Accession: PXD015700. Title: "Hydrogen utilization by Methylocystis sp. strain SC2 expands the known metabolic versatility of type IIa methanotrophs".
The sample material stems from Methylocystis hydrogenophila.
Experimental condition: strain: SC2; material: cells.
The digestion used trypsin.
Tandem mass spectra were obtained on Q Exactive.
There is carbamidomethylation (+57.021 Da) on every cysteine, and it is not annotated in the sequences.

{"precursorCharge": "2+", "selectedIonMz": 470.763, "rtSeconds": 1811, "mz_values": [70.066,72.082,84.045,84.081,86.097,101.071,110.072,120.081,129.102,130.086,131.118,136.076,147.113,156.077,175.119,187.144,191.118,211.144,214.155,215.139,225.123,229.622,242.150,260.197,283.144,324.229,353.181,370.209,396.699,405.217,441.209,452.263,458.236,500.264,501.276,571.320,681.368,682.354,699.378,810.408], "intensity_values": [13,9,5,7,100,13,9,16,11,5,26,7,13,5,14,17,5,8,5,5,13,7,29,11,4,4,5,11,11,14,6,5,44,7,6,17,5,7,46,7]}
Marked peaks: 70.066 (imm. P), 84.045 (imm. E-H2O), 86.097 (imm. L/I), 101.071 (imm. Q), 175.119 (y1), 211.144 (int. LP), 214.155 (a2), 225.123 (b2-NH3), 229.622 (y4++), 242.150 (b2), 353.181 (b3-NH3), 370.209 (b3), 405.217 (y7-H2O++), 441.209 (y4-NH3), 458.236 (y4), 571.320 (y5), 681.368 (y6-H2O), 682.354 (y6-NH3), 699.378 (y6), 810.408 (y7-NH3)
Proposed peptides:
* LQQLPGER, 0.99
Modified residues: none
Matched intensity: 67%